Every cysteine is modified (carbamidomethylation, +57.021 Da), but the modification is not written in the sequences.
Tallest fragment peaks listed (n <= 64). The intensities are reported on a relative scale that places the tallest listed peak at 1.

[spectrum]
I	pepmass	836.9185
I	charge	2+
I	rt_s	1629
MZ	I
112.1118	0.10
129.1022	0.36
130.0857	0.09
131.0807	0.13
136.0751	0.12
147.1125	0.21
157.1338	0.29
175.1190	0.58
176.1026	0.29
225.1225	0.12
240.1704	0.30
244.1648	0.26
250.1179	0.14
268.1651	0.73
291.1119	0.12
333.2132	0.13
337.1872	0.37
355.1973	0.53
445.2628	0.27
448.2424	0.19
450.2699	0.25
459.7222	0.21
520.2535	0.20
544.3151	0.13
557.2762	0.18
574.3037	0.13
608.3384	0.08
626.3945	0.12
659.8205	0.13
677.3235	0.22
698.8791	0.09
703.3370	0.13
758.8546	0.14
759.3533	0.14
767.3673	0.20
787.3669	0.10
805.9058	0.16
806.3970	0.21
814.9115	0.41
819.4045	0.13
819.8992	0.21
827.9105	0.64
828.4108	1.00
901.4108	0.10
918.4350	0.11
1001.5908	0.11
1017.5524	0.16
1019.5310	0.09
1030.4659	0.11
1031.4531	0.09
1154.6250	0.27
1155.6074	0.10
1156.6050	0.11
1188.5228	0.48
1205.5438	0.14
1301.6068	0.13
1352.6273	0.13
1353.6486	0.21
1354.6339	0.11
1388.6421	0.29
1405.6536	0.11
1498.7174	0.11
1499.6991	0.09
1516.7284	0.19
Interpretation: [Delta:H(2)C(2)]-LQSIGTENTEENRR
Estimated confidence: 0.90
Next best: n/a
Error: +2.9 ppm; Explained intensity: 56%; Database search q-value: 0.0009; Protein match: Fructose-bisphosphate aldolase A (ALDOA, P04075); Species: Homo sapiens; Neutral mass: 1671.822 Da
Peak assignments:
828.4108 parent-NH3++
268.1651 b2
827.9105 parent-H2O++
175.1190 y1
355.1973 b3
1188.5228 y10-NH3
337.1872 b3-H2O
240.1704 a2
1388.6421 y12-NH3
445.2628 y3
450.2699 b4-H2O
459.7222 y7++
767.3673 y13++
557.2762 y4-NH3
1205.5438 y10
759.3533 y13-NH3++ 13C
758.8546 y13-NH3++
574.3037 y4
659.8205 y11++
1301.6068 y11-NH3
1498.7174 b13
1405.6536 y12
1030.4659 y8-NH3
918.4350 y7
901.4108 y7-NH3
787.3669 y6-NH3
112.1118 a1
608.3384 b6-H2O

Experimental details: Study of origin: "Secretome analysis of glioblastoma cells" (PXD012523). The sample was prepared from Homo sapiens. Protein cleavage by trypsin. Tandem mass spectra were obtained on Q Exactive by means of HCD fragmentation.